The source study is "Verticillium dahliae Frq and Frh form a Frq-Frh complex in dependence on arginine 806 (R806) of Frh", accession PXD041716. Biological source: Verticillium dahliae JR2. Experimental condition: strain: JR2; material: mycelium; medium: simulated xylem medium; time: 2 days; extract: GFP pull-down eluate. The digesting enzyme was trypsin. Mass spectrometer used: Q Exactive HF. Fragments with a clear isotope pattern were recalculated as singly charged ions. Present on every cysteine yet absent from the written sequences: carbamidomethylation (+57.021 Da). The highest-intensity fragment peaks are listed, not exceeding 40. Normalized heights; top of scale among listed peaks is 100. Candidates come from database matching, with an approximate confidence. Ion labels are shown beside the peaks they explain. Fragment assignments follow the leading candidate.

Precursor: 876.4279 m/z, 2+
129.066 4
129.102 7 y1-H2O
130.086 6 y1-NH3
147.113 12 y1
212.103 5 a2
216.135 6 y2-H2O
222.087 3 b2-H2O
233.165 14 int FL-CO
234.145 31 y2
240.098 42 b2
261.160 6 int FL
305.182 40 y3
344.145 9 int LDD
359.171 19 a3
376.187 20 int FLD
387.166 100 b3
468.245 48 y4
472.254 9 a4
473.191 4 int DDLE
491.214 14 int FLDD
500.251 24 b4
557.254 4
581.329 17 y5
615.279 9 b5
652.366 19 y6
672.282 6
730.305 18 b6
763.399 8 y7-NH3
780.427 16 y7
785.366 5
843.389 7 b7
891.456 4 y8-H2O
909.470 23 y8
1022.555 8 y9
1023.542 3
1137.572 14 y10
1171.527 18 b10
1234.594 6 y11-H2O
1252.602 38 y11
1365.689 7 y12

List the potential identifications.
[-17.0265]-QQFLDDLEQALYASK
Assignment confidence: 99%

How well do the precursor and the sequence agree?
Using the theoretical m/z of 876.4280, one obtains an error of -0.1 ppm.

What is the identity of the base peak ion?
The ion at m/z 387.166 is b3, corresponding to the first 3 residues (QQF), charge 1+.